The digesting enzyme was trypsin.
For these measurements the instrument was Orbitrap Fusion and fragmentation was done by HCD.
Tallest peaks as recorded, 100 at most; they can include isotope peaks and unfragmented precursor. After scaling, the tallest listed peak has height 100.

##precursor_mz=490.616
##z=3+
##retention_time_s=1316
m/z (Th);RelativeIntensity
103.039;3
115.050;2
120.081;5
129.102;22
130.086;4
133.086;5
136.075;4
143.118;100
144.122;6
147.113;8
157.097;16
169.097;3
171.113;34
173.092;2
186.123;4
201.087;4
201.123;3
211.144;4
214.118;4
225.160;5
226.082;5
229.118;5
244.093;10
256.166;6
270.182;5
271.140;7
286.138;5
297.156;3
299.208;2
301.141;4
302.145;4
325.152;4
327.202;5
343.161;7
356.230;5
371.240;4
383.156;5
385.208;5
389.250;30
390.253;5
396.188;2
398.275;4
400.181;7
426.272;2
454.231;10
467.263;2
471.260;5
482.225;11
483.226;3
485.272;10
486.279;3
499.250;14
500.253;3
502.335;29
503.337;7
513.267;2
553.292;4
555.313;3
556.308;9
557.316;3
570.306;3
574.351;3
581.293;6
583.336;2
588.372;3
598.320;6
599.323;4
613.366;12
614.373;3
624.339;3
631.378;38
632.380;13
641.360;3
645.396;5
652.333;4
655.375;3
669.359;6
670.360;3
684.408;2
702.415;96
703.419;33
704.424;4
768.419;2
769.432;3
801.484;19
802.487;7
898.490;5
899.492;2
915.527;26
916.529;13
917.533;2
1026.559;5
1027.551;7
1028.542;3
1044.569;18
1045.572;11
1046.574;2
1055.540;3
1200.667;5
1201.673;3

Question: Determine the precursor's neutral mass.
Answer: Using (m/z − 1.00728) × 3, the mass is 1468.826 Da.

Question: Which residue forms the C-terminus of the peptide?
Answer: Lysine, K.

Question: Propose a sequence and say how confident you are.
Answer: GIVGVENVAELK(gg)K
Reliability: confident, 99%

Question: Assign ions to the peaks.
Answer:
129.102  y1-H2O
130.086  y1-NH3
143.118  a2
144.122  a2+i
147.113  y1
157.097  int. VG
171.113  b2
173.092  int. AE-CO
186.123  int. NV-CO
201.087  int. AE
201.123  int. VE-CO
214.118  int. NV
226.082  int. EN-H2O
229.118  int. VE
244.093  int. EN
256.166  int. VGV
270.182  b3
286.138  int. GVE
299.208  a4
325.152  int. VEN-H2O
327.202  b4
343.161  int. VEN
356.230  int. LK(gg)
371.240  y2-H2O
385.208  int. VGVE
389.250  y2
390.253  y2+i
398.275  a5
400.181  int. GVEN
426.272  b5
467.263  int. ELK(gg)-H2O
485.272  int. ELK(gg)
486.279  int. ELK(gg)+i
502.335  y3
503.337  y3+i
555.313  b6
556.308  int. AELK(gg)
557.316  int. AELK(gg)+i
613.366  y4-H2O
614.373  y4-H2O+i
631.378  y4
632.380  y4+i
641.360  y11-H2O(2+)
652.333  b7-NH3
669.359  b7
670.360  b7+i
684.408  y5-H2O
702.415  y5
703.419  y5+i
704.424  y5+2i
768.419  b8
801.484  y6
802.487  y6+i
915.527  y7
916.529  y7+i
917.533  y7+2i
1026.559  y8-H2O
1027.551  y8-NH3
1044.569  y8
1045.572  y8+i
1046.574  y8+2i
1200.667  y10
1201.673  y10+i